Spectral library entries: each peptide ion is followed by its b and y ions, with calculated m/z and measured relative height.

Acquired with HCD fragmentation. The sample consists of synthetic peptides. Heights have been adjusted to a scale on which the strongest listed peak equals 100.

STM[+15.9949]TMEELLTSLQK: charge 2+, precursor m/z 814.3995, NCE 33
<peaks>
147.113(37) = y1
189.087(38) = b2
275.171(41) = y2
336.122(10) = b3
388.255(28) = y3
437.170(16) = b4
475.287(72) = y4
568.211(5) = b5
576.335(100) = y5
689.419(65) = y6
697.253(5) = b6
720.360(5) = y12^2+
802.503(60) = y7
826.296(8) = b7
931.546(46) = y8
939.380(6) = b8
1052.464(5) = b9
1060.589(84) = y9
1191.629(27) = y10
1292.677(19) = y11
</peaks>

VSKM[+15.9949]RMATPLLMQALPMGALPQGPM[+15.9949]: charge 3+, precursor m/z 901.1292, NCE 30
<peaks>
166.053(14) = y1
263.106(99) = y2
320.127(61) = y3
448.186(3) = y4
461.236(2) = b8^2+
545.239(100) = y5
566.304(8) = b10^2+
622.846(14) = b11^2+
658.323(8) = y6
688.367(7) = b12^2+
752.396(20) = b13^2+
787.914(31) = b14^2+
844.456(13) = b15^2+
921.464(10) = b8
1014.475(19) = y10
1022.532(7) = b19^2+
1079.074(7) = b20^2+
1131.601(3) = b10
1244.685(4) = b11
1375.726(3) = b12
1687.906(5) = b15
</peaks>

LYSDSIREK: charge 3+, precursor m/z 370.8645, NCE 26
<peaks>
147.113(5) = y1
277.155(4) = b2
316.690(30) = y5^2+
374.203(17) = y6^2+
417.719(100) = y7^2+
418.219(35) = b7^2+
432.257(11) = y3
499.251(68) = y8^2+
545.341(13) = y4
632.373(51) = y5
747.400(44) = y6
834.432(44) = y7
835.431(16) = b7
</peaks>

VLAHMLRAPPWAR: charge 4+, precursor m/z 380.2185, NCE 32
<peaks>
175.119(26) = y1
213.160(6) = b2
246.156(26) = y2
265.148(1) = y4^2+
298.178(3) = b8^3+
313.674(5) = y5^2+
411.244(16) = b7^2+
412.226(69) = y10^3+
427.243(8) = y7^2+
432.235(22) = y3
435.905(14) = y11^3+
446.763(14) = b8^2+
473.599(5) = y12^3+
483.785(28) = y8^2+
495.289(1) = b9^2+
529.288(24) = y4
549.305(100) = y9^2+
617.835(55) = y10^2+
626.341(16) = y5
653.354(33) = y11^2+
697.378(10) = y6
853.479(4) = y7
</peaks>

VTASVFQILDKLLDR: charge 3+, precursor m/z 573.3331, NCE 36
<peaks>
175.119(49) = y1
201.123(39) = b2
290.146(9) = y2
322.708(3) = y5^2+
359.193(5) = b4
380.222(2) = y6^2+
403.230(16) = y3
436.764(5) = y7^2+
493.306(11) = y8^2+
516.314(23) = y4
557.335(12) = y9^2+
630.869(53) = y10^2+
644.409(70) = y5
680.403(15) = y11^2+
714.927(1) = b13^2+
723.919(25) = y12^2+
759.436(77) = y6
809.962(12) = y14^2+
872.520(100) = y7
985.604(74) = y8
1113.663(39) = y9
1260.731(39) = y10
1359.799(3) = y11
1446.832(2) = y12
</peaks>

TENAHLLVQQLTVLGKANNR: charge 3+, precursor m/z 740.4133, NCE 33
<peaks>
175.119(28) = y1
231.098(14) = b2
330.183(9) = y6^2+
345.140(8) = b3
386.725(15) = y7^2+
390.206(2) = b7^2+
403.205(3) = y3
416.178(2) = b4
436.259(3) = y8^2+
474.242(22) = y4
486.783(8) = y9^2+
503.769(15) = b9^2+
553.237(15) = b5
567.799(18) = b10^2+
602.337(17) = y5
624.341(8) = b11^2+
659.358(100) = y6
666.321(25) = b6
674.865(11) = b12^2+
720.918(3) = y13^2+
772.442(71) = y7
777.460(11) = y14^2+
779.405(34) = b7
834.002(3) = y15^2+
871.511(35) = y8
878.473(37) = b8
902.531(9) = y16^2+
972.559(57) = y9
1006.532(20) = b9
1085.643(12) = y10
1134.590(18) = b10
1213.701(9) = y11
</peaks>

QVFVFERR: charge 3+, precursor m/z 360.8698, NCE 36
<peaks>
166.114(49) = y2^2+
175.119(100) = y1
228.134(1) = b2
230.635(6) = y3^2+
304.169(59) = y4^2+
331.220(11) = y2
353.703(64) = y5^2+
427.238(57) = y6^2+
460.263(7) = y3
476.772(5) = y7^2+
607.331(16) = y4
706.399(4) = y5
</peaks>

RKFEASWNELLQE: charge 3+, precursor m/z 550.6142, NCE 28
<peaks>
148.060(40) = y1
276.119(26) = y2
389.203(5) = y3
453.235(2) = b7^2+
510.257(11) = b8^2+
574.778(96) = b9^2+
631.330(100) = y5
687.862(25) = b11^2+
719.383(2) = b6
751.891(8) = b12^2+
905.463(3) = b7
1019.506(2) = b8
1148.548(4) = b9
1261.632(3) = b10
1374.716(1) = b11
</peaks>

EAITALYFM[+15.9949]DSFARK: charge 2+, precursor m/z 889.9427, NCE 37
<peaks>
147.113(2) = y1
201.087(100) = b2
303.214(10) = y2
314.171(26) = b3
374.251(7) = y3
415.219(16) = b4
486.256(25) = b5
509.245(2) = y8^2+
521.319(8) = y4
590.776(7) = y9^2+
599.340(6) = b6
608.352(84) = y5
647.318(2) = y10^2+
682.837(2) = y11^2+
723.378(22) = y6
870.414(16) = y7
1017.482(32) = y8
1180.546(27) = y9
1293.630(14) = y10
1364.667(9) = y11
1465.714(6) = y12
</peaks>

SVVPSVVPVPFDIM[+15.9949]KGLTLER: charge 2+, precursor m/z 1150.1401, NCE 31
<peaks>
175.119(9) = y1
187.108(28) = b2
286.176(12) = b3
383.229(65) = b4
470.261(9) = b5
569.329(16) = b6
668.398(13) = b7
688.399(6) = y6
718.384(41) = y12^2+
816.445(31) = y14^2+
865.979(18) = y15^2+
1007.556(34) = y18^2+
1076.613(12) = y9
1435.761(38) = y12
1534.830(7) = y13
1631.883(100) = y14
1730.951(11) = y15
</peaks>

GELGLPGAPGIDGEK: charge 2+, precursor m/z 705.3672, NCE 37
<peaks>
147.113(12) = y1
187.071(26) = b2
300.155(15) = b3
333.177(15) = y3
357.177(26) = b4
358.185(3) = y7^2+
448.204(15) = y4
470.261(4) = b5
470.740(17) = y10^2+
561.288(5) = y5
618.309(7) = y6
715.362(88) = y7
786.399(15) = y8
843.421(14) = y9
940.473(100) = y10
1053.557(2) = y11
1110.579(2) = y12
</peaks>

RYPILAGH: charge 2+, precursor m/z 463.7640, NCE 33
<peaks>
156.077(100) = y1
213.098(21) = y2
284.135(9) = y3
320.172(3) = b2
397.219(4) = y4
530.309(9) = b4
643.393(13) = b5
714.430(8) = b6
771.451(30) = b7
</peaks>

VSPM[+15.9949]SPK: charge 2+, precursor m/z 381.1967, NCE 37
<peaks>
147.113(30) = y1
187.108(41) = b2
244.166(100) = y2
288.147(40) = y5^2+
331.198(82) = y3
478.233(29) = y4
575.286(66) = y5
662.318(19) = y6
</peaks>